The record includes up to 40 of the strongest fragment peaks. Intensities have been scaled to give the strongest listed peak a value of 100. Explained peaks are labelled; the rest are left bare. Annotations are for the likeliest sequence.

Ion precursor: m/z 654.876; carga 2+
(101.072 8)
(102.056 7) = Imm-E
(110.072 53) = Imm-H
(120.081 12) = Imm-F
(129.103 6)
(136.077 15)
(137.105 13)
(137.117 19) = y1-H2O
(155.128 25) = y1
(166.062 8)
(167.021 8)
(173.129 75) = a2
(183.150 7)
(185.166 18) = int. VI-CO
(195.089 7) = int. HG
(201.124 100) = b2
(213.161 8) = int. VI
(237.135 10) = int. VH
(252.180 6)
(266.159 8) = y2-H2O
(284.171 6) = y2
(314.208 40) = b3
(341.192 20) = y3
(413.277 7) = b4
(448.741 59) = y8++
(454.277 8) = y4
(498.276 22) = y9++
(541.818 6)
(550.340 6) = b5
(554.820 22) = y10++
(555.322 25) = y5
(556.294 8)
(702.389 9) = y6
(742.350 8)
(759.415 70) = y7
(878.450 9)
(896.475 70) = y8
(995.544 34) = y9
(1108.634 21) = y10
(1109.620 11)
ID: TVIVHGFTLGEK[Label:13C(6)15N(2)], 99%
Mods: a heavy SILAC label on K12 | Chemical formula: C54[13C]6H97N13[15N]2O17 | Calculated monoisotopic mass: 1307.7329 Da | Matched intensity: 87% | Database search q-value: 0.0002 | Order taken from the database: T1-V2

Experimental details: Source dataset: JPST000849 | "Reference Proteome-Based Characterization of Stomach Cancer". This sample is of Homo sapiens origin. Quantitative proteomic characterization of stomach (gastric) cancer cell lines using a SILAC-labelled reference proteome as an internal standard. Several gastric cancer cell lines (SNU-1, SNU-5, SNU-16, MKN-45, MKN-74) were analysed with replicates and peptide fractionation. The sample: strain: SNU-16; material: cells; health: stomach cancer; fraction: fraction 6. Protease: trypsin. Note that the data were acquired on Q Exactive with HCD fragmentation.